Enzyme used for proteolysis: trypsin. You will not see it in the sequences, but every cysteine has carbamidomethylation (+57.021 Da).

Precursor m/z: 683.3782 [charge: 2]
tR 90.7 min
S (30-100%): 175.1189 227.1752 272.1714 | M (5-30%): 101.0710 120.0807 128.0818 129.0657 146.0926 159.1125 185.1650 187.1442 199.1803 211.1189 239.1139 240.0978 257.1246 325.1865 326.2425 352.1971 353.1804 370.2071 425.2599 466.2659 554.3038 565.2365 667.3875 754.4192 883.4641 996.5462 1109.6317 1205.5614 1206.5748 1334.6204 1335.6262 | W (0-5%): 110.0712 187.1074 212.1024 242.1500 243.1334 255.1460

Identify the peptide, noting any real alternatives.
QQILESLEHLR
Chance of being right: 0.99

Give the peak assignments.
175.1189 [y1], 425.2599 [y3], 554.3038 [y4], 667.3875 [y5], 754.4192 [y6], 883.4641 [y7], 996.5462 [y8], 1109.6317 [y9], 257.1246 [b2], 370.2071 [b3], 239.1139 [b2-H2O], 240.0978 [b2-NH3], 352.1971 [b3-H2O], 353.1804 [b3-NH3], 466.2659 [b4-NH3], 101.0710 [a1], 199.1803 [internal IL-CO], 227.1752 [internal IL], 242.1500 [internal QI], 243.1334 [internal LE], 110.0712 [imm H]

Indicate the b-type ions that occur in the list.
b2 and b3.

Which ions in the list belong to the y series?
y1, y3, y4, y5, y6, y7, y8 and y9.

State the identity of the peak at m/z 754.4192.
The ion y6 accounts for m/z 754.4192: the last 6 residues (SLEHLR), charge 1+.